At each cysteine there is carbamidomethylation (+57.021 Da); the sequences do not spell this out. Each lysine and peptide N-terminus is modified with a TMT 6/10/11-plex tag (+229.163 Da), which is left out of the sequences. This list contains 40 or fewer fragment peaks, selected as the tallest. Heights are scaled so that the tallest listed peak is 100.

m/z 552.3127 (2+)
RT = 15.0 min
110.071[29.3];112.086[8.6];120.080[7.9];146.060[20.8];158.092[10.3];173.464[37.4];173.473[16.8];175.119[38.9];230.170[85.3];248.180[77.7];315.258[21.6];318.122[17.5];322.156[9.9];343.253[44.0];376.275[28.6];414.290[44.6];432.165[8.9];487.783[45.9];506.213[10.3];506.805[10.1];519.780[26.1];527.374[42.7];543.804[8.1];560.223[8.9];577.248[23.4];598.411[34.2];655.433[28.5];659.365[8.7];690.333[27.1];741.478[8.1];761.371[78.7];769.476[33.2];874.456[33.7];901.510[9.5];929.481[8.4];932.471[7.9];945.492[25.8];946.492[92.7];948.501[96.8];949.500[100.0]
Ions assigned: 112.086 -> immonium R-NH3 | 158.092 -> y1-NH3 | 175.119 -> y1 | 230.170 -> tag ion | 315.258 -> a1 | 318.122 -> y2-NH3 | 343.253 -> b1 | 414.290 -> b2 | 432.165 -> y3-NH3 | 506.213 -> y4 | 527.374 -> b3 | 543.804 -> p-NH3 2+ | 560.223 -> y5-NH3 | 577.248 -> y5 | 598.411 -> b4 | 655.433 -> b5 | 690.333 -> y6 | 741.478 -> a6 | 761.371 -> y7 | 769.476 -> b6
Peptide call: LAIAGNCR (99%)
Elemental formula: C43[13C]4H83N14[15N]O13S; Calculated mass: 1102.6120 Da; Precursor error: -1.0 ppm; Intensity explained: 46%; Protein match: NADH-ubiquinone oxidoreductase 78 kDa subunit, mitochondrial (CTHT_0005960, G0RYA1); Species: Chaetomium thermophilum; Precursor neutral mass: 1102.611 Da; Residues whose order the peaks leave open: none

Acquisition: In terms of species, the sample is from Thermochaetoides thermophila. The sample: strain: CGMCC 3.17990; material: mycelium; medium: CCM medium; time: 3 days growth; temperature: 30, 50 and 55 °C mixed in one TMT set; fraction: 11. The protease here was trypsin. Tandem mass spectra were obtained on Q Exactive Plus by means of HCD fragmentation.